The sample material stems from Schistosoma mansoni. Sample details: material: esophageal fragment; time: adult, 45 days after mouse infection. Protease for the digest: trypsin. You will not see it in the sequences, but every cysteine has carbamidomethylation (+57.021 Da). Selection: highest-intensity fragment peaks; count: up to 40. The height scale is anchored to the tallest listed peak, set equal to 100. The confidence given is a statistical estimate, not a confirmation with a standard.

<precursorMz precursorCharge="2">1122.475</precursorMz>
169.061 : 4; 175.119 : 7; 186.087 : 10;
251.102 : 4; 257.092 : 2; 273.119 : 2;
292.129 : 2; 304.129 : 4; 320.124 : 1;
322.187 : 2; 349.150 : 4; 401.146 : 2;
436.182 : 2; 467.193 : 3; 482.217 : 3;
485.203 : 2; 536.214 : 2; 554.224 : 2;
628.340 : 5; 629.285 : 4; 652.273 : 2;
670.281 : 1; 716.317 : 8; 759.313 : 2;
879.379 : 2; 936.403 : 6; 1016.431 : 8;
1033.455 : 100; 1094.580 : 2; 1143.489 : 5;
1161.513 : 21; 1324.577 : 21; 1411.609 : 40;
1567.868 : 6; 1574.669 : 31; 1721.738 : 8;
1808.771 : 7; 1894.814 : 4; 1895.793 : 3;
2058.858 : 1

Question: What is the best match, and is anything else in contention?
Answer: GQYSSFYSYQPGYSFCFR
Estimated confidence: very strong, 99%
Not ruled out: n/a

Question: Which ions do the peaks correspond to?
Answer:
169.061,b2-NH3
175.119,y1
186.087,b2
251.102,internal YS
292.129,internal QY
322.187,y2
349.150,b3
436.182,b4
482.217,y3
485.203,internal YSSF
629.285,y4
652.273,b6-H2O
670.281,b6
716.317,y5
879.379,y6
936.403,y7
1016.431,y8-NH3
1033.455,y8
1161.513,y9
1324.577,y10
1411.609,y11
1574.669,y12
1721.738,y13
1808.771,y14
1895.793,y15
2058.858,y16

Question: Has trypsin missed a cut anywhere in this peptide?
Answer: Count: 0.